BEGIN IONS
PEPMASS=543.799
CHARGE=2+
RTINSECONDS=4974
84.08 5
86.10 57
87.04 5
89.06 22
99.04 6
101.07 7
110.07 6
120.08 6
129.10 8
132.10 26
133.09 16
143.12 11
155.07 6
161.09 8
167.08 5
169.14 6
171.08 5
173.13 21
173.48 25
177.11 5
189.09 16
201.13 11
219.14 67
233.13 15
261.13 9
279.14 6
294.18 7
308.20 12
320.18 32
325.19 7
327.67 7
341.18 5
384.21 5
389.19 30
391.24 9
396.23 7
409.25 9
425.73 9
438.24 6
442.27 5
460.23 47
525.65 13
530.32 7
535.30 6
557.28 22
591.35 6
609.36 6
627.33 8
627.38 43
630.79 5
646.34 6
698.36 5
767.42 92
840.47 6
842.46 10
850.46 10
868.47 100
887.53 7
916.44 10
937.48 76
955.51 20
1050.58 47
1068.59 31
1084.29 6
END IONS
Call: M[Oxidation]LQAPPLTSL (confident, 99%)
Bonds covered: 7 of 9
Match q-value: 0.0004
From protein: Cytoplasmic dynein 2 intermediate chain 2 (DYNC2I2, Q96EX3)
Organism: Homo sapiens
Precursor neutral mass: 1085.583 Da
Residues whose order the peaks leave open: M1-L2, P6-L7
Identified fragments:
868.47	b8
767.42	b7
937.48	b9-18
219.14	y2
86.10	Imm-L/I
460.23	b4
627.38	y6
320.18	y3
389.19	b3
132.10	y1
557.28	b5
955.51	b9
189.09	internal TS
233.13	a2
308.20	internal PPL
201.13	y2-18
850.46	b8-18
261.13	b2
409.25	internal PPLT
161.09	internal TS-28
101.07	Imm-Q
396.23	b4-64
325.19	b3-64
530.32	y5
840.47	a8
609.36	y6-18
171.08	internal TS-18

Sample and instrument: The biological source of the sample is Homo sapiens. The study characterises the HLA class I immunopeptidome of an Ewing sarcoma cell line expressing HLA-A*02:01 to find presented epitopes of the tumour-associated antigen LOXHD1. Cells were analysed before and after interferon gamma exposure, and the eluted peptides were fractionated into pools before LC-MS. Keep in mind that nobody digested this sample with a protease before measuring it. Mass spectrometer: Orbitrap Fusion.